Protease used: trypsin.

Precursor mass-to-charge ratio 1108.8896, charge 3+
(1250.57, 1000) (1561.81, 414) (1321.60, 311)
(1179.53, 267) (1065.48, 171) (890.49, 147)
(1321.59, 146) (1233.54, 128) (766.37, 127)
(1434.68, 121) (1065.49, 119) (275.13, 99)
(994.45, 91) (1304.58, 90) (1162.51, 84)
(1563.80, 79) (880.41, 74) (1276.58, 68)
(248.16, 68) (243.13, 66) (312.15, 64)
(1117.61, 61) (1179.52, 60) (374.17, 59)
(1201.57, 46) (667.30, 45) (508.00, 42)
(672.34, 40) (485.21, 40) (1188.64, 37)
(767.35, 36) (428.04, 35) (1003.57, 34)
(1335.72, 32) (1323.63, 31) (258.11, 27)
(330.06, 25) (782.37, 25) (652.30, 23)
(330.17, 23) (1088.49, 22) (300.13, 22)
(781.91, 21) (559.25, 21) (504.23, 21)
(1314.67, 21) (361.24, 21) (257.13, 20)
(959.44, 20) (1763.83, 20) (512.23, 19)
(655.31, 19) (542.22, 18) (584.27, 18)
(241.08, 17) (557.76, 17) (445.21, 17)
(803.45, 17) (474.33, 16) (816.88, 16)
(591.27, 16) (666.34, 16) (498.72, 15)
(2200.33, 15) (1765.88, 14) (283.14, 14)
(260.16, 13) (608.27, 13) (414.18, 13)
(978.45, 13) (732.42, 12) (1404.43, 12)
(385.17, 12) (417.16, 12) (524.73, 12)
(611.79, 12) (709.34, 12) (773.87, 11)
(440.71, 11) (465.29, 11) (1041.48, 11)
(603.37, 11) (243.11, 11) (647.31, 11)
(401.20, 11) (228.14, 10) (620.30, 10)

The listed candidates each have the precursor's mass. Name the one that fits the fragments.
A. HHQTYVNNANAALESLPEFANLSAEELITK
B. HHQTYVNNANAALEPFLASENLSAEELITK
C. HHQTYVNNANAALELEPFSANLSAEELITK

HHQTYVNNANAALESLPEFANLSAEELITK, choice A. Matches among the b and y ions: 26 for A, 22 for B and 23 for C.

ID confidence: 0.99
Peak annotations: 228.14 is internal NL, 243.13 is internal LE, 248.16 is y2, 257.13 is internal ANA, 275.13 is b2, 300.13 is internal NNA, 361.24 is y3, 374.17 is internal PEF, 385.17 is b3-H2O, 417.16 is internal SAEE, 440.71 is b7^2, 445.21 is internal PEFA, 474.33 is y4, 504.23 is b4, 524.73 is b9-NH3^2, 559.25 is internal PEFAN, 603.37 is y5, 652.30 is b12-H2O^2, 667.30 is b5, 672.34 is internal PEFANL, 709.34 is b13-NH3^2, 732.42 is y6, 766.37 is b6, 773.87 is b14-NH3^2, 782.37 is b14^2, 803.45 is y7, 816.88 is b15-H2O^2, 880.41 is b7, 890.49 is y8, 994.45 is b8, 1003.57 is y9, 1065.48 is b9, 1117.61 is y10, 1162.51 is b10-NH3, 1179.53 is b10, 1188.64 is y11, 1233.54 is b11-NH3, 1250.57 is b11, 1304.58 is b12-NH3, 1321.60 is b12, 1335.72 is y12, 1434.68 is b13, 1561.81 is y14, 1763.83 is b16